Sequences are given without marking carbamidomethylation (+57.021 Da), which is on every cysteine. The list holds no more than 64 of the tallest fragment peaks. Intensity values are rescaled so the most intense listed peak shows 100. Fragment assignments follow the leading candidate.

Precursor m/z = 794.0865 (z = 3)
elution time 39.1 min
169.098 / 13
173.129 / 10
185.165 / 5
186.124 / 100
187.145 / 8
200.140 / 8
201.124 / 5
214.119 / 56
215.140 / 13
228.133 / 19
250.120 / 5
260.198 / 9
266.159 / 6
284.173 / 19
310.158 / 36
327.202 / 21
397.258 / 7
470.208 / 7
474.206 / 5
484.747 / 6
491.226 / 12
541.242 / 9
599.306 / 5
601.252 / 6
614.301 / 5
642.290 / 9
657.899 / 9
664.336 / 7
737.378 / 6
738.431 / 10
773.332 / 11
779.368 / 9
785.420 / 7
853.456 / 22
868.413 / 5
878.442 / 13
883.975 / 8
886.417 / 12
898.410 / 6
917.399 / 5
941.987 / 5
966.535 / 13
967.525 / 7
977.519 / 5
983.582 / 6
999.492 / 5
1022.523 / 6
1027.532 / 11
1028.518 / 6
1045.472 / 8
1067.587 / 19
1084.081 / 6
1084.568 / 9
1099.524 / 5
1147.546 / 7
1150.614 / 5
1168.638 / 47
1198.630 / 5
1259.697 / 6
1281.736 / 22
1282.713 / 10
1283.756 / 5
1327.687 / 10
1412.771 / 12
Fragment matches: 186.124 = a2; 187.145 = internal IT-CO; 200.140 = internal NI-CO; 214.119 = b2; 215.140 = internal IT; 228.133 = internal NI; 284.173 = y2; 327.202 = b3; 397.258 = y3; 470.208 = internal DK[Biotin]; 484.747 = b7²⁺; 599.306 = internal K[Biotin]MI; 601.252 = internal DK[Biotin]M; 642.290 = internal TADK[Biotin]; 738.431 = y6; 853.456 = y7; 883.975 = y13²⁺; 966.535 = y8; 1027.532 = y16²⁺; 1067.587 = y9; 1084.081 = y17²⁺; 1099.524 = b8; 1150.614 = y10-H2O; 1168.638 = y10; 1281.736 = y11; 1412.771 = y12
Match: NVITADK[Biotin]MITTLDNNIIHK
ID confidence: 90%
Chemical formula: C103H174N28O32S2; Monoisotopic mass: 2379.2290 Da; Error: +3.6 ppm; Bond coverage: 12 of 18; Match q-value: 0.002; Observed mass: 2379.238 Da; Order taken from the database: N1-V2, T4-D6, N14-I16, H18-K19

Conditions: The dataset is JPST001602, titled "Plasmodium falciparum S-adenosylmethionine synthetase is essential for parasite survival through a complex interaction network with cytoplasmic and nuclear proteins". Sample conditions: organism: Plasmodium falciparum; strain: NF54; extract: streptavidin pull-down of biotinylated proteins; method: nanoLC-MS/MS Orbitrap Exploris 480 DDA positive mode. Protease: trypsin. The experiment used HCD for fragmentation.